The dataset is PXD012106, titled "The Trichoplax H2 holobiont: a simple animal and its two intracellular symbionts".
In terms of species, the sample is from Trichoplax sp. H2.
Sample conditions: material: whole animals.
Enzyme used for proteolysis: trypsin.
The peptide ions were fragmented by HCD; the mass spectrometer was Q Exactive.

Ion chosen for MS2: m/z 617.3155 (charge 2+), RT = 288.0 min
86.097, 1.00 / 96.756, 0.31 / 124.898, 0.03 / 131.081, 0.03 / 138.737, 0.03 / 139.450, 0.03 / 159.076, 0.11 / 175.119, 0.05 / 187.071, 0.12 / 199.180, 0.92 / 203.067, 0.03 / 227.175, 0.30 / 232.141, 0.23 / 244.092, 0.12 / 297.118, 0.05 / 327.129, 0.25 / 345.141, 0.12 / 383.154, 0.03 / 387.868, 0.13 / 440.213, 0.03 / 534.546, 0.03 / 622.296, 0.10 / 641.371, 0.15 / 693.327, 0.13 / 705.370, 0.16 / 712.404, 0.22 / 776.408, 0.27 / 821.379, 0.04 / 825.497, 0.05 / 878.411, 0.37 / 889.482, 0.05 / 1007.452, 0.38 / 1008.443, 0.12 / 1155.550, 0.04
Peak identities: y1 (175.119) | y2 (232.141) | y5 (622.296) | y6 (693.327) | y9 (878.411) | y10 (1007.452) | b2 (227.175) | a2 (199.180) | internal EG-CO (159.076) | internal EG (187.071) | internal QD (244.092) | immonium L/I (86.097)
Best match: IIEGGAAFQDGR
Posterior probability: 0.99
Competing matches: none close
Elemental formula: C53H84N16O18
Precursor error: +1.2 ppm
Intensity explained: 63%
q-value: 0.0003
Neutral mass: 1232.616 Da